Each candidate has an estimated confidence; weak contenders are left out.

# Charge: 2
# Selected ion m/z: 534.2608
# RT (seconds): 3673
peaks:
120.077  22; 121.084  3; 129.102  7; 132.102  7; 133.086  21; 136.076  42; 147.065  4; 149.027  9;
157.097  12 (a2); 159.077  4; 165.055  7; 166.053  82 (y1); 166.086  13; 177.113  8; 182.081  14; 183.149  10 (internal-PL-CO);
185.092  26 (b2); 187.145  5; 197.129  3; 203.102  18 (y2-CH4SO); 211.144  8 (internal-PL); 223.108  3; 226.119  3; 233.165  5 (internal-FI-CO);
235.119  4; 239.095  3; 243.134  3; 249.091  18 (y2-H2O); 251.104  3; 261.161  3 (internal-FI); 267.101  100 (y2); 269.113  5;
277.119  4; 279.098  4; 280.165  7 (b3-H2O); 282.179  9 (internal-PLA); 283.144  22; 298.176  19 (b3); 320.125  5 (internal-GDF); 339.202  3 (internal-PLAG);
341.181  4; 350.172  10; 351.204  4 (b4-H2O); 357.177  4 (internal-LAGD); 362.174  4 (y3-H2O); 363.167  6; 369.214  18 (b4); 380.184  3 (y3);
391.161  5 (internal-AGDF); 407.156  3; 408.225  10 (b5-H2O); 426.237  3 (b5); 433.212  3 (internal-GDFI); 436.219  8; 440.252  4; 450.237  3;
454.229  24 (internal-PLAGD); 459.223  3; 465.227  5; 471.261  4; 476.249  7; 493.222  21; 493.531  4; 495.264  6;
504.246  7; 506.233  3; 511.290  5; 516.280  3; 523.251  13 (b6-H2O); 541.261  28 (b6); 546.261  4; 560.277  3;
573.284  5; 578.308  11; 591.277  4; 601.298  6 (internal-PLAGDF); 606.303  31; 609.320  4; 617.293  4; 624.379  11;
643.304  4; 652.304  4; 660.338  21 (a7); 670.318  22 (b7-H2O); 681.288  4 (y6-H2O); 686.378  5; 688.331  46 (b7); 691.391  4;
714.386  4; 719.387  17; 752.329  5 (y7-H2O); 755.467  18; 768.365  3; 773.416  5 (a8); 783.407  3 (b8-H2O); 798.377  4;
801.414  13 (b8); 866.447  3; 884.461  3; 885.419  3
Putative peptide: SPLAGDFITM[+15.9949] 0.99
Formula: C47H74N10O16S; Theoretical neutral mass: 1066.5005 Da; Error: +6.1 ppm; Explained intensity: 54%; Protein match: Actin-like protein 6A (ACTL6A, O96019); Species: Homo sapiens; Residues the ladder does not order: S1-P2

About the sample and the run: Sample source (organism): Homo sapiens. Sample conditions: strain: C1R.B*35:01; material: B-lymphoblastoid cells; genotype: transfected with HLA-B*35:01; treatment: uninfected; extract: HLA class I peptides immunopurified with W6/32 antibody; fraction: pool 9. These peptides were analyzed without prior protease digestion. These spectra were measured on Q Exactive.